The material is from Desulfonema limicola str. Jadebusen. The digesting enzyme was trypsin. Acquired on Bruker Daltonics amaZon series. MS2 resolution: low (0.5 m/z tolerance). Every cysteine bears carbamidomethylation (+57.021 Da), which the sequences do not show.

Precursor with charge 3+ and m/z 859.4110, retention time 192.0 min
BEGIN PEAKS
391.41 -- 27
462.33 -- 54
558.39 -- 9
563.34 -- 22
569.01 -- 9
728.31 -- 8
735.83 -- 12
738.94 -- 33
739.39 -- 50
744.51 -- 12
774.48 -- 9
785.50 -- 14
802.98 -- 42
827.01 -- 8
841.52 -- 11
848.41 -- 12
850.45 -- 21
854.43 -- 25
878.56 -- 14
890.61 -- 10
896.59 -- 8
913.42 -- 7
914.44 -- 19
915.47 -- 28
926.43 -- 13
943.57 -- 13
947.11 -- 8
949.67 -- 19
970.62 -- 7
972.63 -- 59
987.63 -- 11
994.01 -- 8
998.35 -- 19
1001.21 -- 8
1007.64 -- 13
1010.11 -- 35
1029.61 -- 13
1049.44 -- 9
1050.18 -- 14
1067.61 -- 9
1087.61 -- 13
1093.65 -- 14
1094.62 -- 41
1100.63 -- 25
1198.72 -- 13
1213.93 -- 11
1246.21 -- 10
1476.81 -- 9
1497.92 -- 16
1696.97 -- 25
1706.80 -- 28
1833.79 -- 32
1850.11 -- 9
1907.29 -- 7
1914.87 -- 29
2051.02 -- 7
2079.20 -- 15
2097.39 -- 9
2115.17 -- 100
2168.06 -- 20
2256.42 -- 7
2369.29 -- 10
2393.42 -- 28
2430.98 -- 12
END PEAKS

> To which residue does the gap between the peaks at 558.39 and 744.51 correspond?
They sit 186.12 apart, and that matches tryptophan (W) (residue mass 186.08).

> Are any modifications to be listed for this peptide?
No, nothing to report.

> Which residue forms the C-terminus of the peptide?
Lysine, i.e. K.

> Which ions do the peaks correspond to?
y_3 at 391.41; y_4 at 462.33; y_5 at 563.34; y_8 at 878.56; y_9 at 949.67; y_13 at 1476.81; y_13++ at 738.94; y_14++ at 802.98; y_17++ at 1010.11; b_5 at 558.39; b_6 at 744.51; b_8 at 972.63; b_9 at 1100.63; b_15++ at 914.44; b_16 at 1914.87; b_17++ at 1007.64; b_18 at 2115.17; b_19++ at 1093.65; y_17-H2O++ at 1001.21; b_19-H2O at 2168.06; b_18-H2O++ or b_18-NH3++ at 1049.44

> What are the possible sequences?
IAMEIWDIKPEDWAESVTAPFK (confidence 99%)

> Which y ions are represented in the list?
y3, y4, y5, y8, y9, y13, y14 and y17.